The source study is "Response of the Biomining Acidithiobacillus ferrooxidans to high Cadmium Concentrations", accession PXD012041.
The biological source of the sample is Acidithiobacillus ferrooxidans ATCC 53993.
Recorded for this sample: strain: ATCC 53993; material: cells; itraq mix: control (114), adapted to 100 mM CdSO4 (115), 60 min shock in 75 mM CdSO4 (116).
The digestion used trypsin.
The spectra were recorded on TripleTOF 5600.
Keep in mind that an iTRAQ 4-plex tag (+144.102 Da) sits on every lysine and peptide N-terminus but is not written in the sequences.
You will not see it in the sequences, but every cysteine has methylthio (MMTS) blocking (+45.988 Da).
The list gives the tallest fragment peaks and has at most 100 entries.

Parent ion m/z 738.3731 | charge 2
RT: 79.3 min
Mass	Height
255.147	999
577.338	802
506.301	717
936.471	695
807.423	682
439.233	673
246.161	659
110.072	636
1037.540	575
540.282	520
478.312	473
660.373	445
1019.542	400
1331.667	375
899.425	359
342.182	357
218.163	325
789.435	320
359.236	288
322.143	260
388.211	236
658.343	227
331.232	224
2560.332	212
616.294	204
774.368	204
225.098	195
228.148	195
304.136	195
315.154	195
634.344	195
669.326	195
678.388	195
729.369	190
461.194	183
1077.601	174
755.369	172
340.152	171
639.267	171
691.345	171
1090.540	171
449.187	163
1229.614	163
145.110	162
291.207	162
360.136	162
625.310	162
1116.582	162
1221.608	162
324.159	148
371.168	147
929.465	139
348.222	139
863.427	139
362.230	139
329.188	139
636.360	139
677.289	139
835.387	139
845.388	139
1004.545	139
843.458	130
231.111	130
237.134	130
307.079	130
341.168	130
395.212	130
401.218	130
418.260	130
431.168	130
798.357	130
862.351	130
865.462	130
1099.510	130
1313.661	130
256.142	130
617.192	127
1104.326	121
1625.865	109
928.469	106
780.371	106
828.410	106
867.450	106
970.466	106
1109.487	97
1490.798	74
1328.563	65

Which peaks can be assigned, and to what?
255.147: y2, 342.182: y3, 439.233: y4, 540.282: y5, 669.326: y6, 798.357: y7, 899.425: y8, 970.466: y9, 246.161: b1, 359.236: b2, 506.301: b3, 577.338: b4, 678.388: b5, 807.423: b6, 936.471: b7, 1037.540: b8, 1221.608: b10, 237.134: y2-H2O, 780.371: y7-H2O, 1099.510: y10-H2O, 660.373: b5-H2O, 789.435: b6-H2O, 1019.542: b8-H2O, 1116.582: b9-H2O, 218.163: a1, 478.312: a3, 729.369: p-H2O 2+, 225.098: int SH, 110.072: immonium H, 145.110: cleaved tag

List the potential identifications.
TLFATEETPSHV
Estimated probability: 99%
Could also be: none close